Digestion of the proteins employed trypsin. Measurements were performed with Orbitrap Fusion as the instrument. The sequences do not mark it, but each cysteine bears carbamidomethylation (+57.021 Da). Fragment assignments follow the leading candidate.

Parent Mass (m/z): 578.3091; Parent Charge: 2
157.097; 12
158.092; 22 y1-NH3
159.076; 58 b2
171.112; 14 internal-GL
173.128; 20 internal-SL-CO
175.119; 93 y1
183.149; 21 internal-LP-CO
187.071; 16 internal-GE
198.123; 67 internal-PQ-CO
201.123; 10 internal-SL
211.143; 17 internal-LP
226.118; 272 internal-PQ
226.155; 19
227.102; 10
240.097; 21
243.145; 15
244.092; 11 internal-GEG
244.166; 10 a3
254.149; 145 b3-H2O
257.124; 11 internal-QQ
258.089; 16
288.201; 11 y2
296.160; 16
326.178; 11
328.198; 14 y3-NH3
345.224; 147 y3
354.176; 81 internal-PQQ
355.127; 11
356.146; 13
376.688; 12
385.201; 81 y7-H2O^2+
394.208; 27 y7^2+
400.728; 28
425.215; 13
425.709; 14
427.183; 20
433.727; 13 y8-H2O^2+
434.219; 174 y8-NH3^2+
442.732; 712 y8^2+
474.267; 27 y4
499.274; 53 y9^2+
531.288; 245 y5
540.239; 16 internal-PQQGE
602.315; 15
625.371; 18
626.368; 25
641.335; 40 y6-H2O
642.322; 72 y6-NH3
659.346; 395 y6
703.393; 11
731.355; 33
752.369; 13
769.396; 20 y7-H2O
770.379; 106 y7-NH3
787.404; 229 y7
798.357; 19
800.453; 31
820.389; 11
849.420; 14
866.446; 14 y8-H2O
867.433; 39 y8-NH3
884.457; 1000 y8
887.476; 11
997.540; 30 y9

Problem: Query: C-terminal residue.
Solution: Arginine, written R.

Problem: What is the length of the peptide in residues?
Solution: A total of 11 residues.

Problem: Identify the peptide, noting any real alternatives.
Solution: ASLPQQGEGLR (almost certain)
Looks chimeric with: KTGESVELSPEEAVKK [z=3] - 602.315 = b6; 703.393 = y6; 731.355 = b7; 800.453 = y7; 887.476 = y8